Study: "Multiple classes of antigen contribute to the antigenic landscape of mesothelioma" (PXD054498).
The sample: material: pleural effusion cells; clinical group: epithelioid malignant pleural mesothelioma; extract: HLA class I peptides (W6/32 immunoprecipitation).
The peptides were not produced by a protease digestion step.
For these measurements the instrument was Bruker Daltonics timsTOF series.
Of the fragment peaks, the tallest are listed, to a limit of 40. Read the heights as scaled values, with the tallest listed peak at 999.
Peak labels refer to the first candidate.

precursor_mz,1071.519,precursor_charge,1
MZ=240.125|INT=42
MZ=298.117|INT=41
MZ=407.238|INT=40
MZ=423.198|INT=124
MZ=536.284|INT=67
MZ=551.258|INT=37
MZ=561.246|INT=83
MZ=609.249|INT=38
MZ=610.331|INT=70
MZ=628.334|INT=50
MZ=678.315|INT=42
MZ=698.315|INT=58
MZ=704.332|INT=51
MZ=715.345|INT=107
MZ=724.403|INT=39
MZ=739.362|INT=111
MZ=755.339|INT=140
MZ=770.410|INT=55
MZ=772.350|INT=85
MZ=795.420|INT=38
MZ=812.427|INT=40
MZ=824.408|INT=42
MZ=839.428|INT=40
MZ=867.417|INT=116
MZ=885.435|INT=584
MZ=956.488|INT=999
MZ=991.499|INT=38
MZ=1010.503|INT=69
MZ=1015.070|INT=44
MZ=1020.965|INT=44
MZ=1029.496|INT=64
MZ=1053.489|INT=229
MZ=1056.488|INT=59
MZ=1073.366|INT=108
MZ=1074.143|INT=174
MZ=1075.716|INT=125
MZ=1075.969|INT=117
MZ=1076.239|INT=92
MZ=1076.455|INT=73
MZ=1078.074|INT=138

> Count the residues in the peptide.
Peptide length = 9 residues.

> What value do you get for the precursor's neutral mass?
Take the m/z, subtract 1.00728, multiply what remains by 1, and you get 1070.512 Da.

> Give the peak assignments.
y5	715.345
y6 +G	772.350
y7 +I	885.435
y8 +A	956.488
b6	610.331
b7 +E	739.362
b8 +Q	867.417
y5-NH3	698.315
y6-NH3	755.339
a8	839.428
p-H2O	1053.489

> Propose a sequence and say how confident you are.
DAIGPREQW, 99%